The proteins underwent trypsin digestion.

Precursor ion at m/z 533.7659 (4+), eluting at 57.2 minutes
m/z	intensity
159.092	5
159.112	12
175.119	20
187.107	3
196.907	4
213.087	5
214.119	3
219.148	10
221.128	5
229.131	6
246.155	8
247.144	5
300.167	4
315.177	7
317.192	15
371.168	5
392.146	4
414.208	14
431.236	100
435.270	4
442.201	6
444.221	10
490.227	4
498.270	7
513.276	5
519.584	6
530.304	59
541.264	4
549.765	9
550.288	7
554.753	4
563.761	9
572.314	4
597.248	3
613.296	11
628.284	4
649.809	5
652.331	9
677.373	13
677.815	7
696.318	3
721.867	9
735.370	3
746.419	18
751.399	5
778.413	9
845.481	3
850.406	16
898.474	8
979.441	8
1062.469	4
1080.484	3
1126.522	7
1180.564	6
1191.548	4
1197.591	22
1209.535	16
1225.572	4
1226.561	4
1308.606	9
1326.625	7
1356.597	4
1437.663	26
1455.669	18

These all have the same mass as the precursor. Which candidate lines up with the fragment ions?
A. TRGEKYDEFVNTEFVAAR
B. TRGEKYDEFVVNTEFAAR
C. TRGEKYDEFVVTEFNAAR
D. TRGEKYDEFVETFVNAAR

Answer D: TRGEKYDEFVETFVNAAR. Per candidate, the matched b and y ions number 14 for A, 14 for B, 15 for C and 20 for D.

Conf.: confident
Peak annotations: [(175.119, "y(1)"), (214.119, "int. VN"), (219.148, "int. FV-CO"), (229.131, "y(2)-NH3"), (246.155, "y(2)"), (247.144, "int. FV"), (300.167, "y(3)-NH3"), (315.177, "b(3)"), (317.192, "y(3)"), (392.146, "int. DEF"), (414.208, "y(4)-NH3"), (431.236, "y(4)"), (444.221, "b(4)"), (490.227, "b(8)^2"), (513.276, "y(5)-NH3"), (530.304, "y(5)"), (554.753, "b(9)-H2O^2"), (563.761, "b(9)^2"), (572.314, "b(5)"), (613.296, "b(10)^2"), (677.373, "y(6)"), (677.815, "b(11)^2"), (735.370, "b(6)"), (778.413, "y(7)"), (850.406, "b(7)"), (979.441, "b(8)"), (1126.522, "b(9)"), (1197.591, "a(10)"), (1225.572, "b(10)"), (1437.663, "b(12)-H2O"), (1455.669, "b(12)")]